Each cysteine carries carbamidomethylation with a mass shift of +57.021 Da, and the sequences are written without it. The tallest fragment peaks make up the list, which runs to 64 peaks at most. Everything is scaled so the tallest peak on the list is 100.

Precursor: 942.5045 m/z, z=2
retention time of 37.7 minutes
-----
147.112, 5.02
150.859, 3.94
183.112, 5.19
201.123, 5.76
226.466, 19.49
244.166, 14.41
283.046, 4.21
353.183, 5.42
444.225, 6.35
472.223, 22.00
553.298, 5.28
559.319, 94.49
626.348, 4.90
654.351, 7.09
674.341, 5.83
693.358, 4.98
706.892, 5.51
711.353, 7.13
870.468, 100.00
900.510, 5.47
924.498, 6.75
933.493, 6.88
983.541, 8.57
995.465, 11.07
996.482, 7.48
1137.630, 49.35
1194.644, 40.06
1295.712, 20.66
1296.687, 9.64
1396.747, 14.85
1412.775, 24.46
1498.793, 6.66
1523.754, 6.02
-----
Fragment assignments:
  183.112 b2-18
  201.123 b2
  559.319 y5
  674.341 y6
  870.468 y8
  933.493 precursor-18^2+
  983.541 y9
  1137.630 y11
  1194.644 y12
  1295.712 y13
  1396.747 y14
Leading candidate: VTVSTTTGPGIPVDPSVTR
Conf.: high, 99%
Could also be: none
Chemical formula: C81H138N22O29
Error: -2.9 ppm
Cleavages seen: 9 of 18
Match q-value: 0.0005
Precursor neutral mass: 1882.994 Da
Order taken from the database: V1-T2, V3-T5, P9-G10, P12-V13, P15-R19

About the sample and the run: The study examines the function of DivIVA-domain proteins of Mycobacterium smegmatis, here the interaction partners of Msm5083 in lipid biogenesis. Anti-FLAG immunoprecipitates from a strain expressing 3XFLAG-tagged Msm5083 and from a control strain carrying the empty 3XFLAG vector, both grown 12 h, were compared in four biological replicates each. Enzyme used for proteolysis: trypsin. The instrument was orbitrap, and the fragmentation method was HCD.